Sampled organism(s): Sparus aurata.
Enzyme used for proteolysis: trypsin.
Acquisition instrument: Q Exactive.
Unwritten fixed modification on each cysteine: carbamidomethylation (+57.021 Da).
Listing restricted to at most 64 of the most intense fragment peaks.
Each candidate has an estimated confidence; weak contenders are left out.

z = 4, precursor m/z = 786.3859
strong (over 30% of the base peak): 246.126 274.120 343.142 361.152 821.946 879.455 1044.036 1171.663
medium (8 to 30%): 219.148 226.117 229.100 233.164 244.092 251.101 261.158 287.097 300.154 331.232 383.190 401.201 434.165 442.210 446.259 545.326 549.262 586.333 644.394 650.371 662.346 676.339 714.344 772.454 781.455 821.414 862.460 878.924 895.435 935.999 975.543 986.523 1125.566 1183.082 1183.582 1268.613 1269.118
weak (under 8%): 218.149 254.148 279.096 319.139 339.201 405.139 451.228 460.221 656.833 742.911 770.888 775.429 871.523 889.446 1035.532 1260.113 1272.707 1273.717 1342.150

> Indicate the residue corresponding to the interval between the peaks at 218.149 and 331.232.
The two peaks differ by 113.083; this matches leucine or isoleucine (L/I), residue mass 113.084.

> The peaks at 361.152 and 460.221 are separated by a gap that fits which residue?
The spacing comes out at 99.069. That corresponds to valine (V), residue mass 99.068.

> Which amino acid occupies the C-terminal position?
K (lysine).

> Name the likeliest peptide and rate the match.
CLSVFGNDYDTLDGTGVRDYIHVVDLAK, very strong

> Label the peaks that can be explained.
246.126: a2, 343.142: b3-H2O, 1044.036: y19++, 274.120: b2, 879.455: y16++, 361.152: b3, 821.946: y15++, 935.999: y17++, 1269.118: y23++ iso1, 986.523: y18++, 1183.582: y21++ iso1, 1125.566: y20++, 442.210: b4-H2O, 331.232: y3, 545.326: y5, 1268.613: y23++, 434.165: internal FGND, 300.154: internal DLA, 446.259: y4, 1183.082: y21++, 261.158: y7+++, 251.101: internal DY-CO, 644.394: y6, 287.097: internal GND, 781.455: y7, 451.228: internal HVVD, 1035.532: y19-NH3++, 218.149: y2, 742.911: y13++, 1342.150: y24++, 279.096: internal DY, 319.139: internal FGN, 460.221: b4

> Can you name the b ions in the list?
b2, b3 and b4.

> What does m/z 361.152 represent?
For m/z 361.152, the assignment is b3: the first 3 residues (CLS), charge 1+.

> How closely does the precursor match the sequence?
Referenced to the computed m/z of 786.3842, the error is +2.2 ppm.